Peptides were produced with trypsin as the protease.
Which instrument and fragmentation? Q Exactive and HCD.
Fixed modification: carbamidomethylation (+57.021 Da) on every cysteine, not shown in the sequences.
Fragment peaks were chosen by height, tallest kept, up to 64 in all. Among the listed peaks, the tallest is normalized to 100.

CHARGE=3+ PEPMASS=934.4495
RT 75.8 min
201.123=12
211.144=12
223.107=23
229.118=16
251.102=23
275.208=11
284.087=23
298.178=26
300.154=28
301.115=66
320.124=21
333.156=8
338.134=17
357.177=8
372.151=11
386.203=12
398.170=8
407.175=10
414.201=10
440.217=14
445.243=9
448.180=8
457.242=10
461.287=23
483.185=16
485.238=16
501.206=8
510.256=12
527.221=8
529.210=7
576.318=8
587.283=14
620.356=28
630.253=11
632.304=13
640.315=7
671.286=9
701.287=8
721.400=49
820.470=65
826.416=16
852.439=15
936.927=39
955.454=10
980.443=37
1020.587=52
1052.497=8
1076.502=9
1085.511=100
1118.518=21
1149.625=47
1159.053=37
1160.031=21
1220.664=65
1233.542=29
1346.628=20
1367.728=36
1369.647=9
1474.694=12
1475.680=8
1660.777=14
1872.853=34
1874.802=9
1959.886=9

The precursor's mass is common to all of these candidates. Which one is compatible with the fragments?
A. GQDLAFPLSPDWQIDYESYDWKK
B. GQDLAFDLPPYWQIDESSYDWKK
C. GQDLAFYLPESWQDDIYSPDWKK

Candidate A: GQDLAFPLSPDWQIDYESYDWKK. b and y ions with a match: 20 for A, 10 for B and 9 for C.

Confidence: 90%
Assigned peaks:
201.123: internal LS
211.144: internal PL
223.107: internal SY-CO
229.118: internal DL
251.102: internal SY
275.208: y2
284.087: b3-NH3
298.178: internal PLS
300.154: internal DLA
301.115: b3
357.177: internal QDL
386.203: a4
414.201: b4
445.243: internal FPLS
457.242: a5
461.287: y3
485.238: b5
510.256: internal PLSPD
576.318: y4
632.304: b6
640.315: internal PDWQI
826.416: y6
936.927: y14++
955.454: y7
980.443: y15++
1076.502: y17-H2O++
1085.511: y17++
1118.518: y8
1159.053: y18++
1233.542: y9
1346.628: y10
1474.694: y11
1660.777: y12
1872.853: y14
1959.886: y15